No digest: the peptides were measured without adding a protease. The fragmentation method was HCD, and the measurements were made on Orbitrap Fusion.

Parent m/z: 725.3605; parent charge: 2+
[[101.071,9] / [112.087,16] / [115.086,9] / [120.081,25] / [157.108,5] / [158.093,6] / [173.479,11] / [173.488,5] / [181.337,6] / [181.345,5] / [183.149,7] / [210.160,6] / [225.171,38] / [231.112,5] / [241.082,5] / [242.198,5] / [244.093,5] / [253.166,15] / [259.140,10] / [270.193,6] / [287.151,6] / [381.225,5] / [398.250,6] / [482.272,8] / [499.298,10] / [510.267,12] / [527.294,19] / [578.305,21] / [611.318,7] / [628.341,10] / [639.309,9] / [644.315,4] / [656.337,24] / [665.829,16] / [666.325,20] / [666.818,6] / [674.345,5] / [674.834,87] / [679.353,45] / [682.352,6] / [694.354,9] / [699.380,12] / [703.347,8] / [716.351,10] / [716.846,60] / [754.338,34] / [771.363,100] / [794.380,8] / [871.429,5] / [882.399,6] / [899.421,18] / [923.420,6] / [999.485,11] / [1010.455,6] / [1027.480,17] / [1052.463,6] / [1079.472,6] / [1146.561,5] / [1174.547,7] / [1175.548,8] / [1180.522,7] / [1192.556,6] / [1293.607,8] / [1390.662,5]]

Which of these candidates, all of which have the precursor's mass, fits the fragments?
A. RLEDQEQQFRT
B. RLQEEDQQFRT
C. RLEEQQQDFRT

RLQEEDQQFRT, option B. Ion types: b and y; matched: 9 for A, 15 for B and 9 for C.

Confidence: secure
Matched peaks: y_5 = 679.35, y_6 = 794.38, y_7 = 923.42, y_8 = 1052.46, y_9 = 1180.52, y_10 = 1293.61, b_2 = 270.19, b_3 = 398.25, b_4 = 527.29, b_5 = 656.34, b_6 = 771.36, b_7 = 899.42, b_8 = 1027.48, b_9 = 1174.55, b_10²⁺ = 665.83, y_2-NH3 = 259.14, b_2-NH3 = 253.17, b_3-NH3 = 381.23, b_4-NH3 = 510.27, b_5-NH3 = 639.31, b_6-NH3 = 754.34, b_7-NH3 = 882.40, b_8-NH3 = 1010.46, a_2 = 242.20, a_4 = 499.30, a_5 = 628.34, a_7 = 871.43, a_8 = 999.49, a_9 = 1146.56, parent-H2O²⁺ = 716.35, parent-NH3²⁺ = 716.85, internal DQ = 244.09, Q immonium = 101.07, R-NH3 immonium = 112.09, F immonium = 120.08, b_10²⁺ M+1 = 666.33, b_9 M+1 = 1175.55